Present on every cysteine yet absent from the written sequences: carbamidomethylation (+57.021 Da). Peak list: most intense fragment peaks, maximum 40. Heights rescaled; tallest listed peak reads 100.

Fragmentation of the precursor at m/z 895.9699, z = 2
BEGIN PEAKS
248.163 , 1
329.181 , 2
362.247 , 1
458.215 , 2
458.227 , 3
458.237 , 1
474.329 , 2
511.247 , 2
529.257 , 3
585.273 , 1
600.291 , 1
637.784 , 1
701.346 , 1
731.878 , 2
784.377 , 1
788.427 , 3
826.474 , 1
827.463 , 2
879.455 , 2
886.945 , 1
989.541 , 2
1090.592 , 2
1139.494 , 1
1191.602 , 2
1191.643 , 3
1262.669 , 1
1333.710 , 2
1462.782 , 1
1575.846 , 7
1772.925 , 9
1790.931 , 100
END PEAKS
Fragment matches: 248.163 (y2); 474.329 (y4); 826.474 (y7); 989.541 (y8); 1090.592 (y9); 1191.643 (y10); 1262.669 (y11); 1333.710 (y12); 1462.782 (y13); 731.878 (y13(2+)); 1575.846 (y14); 788.427 (y14(2+)); 329.181 (b3); 458.227 (b4); 529.257 (b5); 600.291 (b6); 701.346 (b7); 511.247 (b5-18); 784.377 (b8-18); 886.945 (precursor-18(2+)); 1790.931 (precursor)
Leading candidate: NTLEAATTYNHTLITK
ID confidence: very high
Other candidates: none in contention
Chemical formula: C78H127N21O27 | Theoretical neutral mass: 1789.9210 Da | Mass error: +2.4 ppm | Intensity explained: 87% | Backbone bonds with an ion: 10 of 15 | Protein: Minor capsid protein (A0A6M4B9U3) | Location: 135-150 | Measured neutral mass: 1789.925 Da

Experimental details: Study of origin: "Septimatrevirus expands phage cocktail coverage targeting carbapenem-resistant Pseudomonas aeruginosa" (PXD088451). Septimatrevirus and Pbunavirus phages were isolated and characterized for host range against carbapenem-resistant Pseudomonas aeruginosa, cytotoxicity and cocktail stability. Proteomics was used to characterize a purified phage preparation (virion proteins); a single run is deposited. The peptides result from digestion with trypsin. Which instrument? timsTOF HT.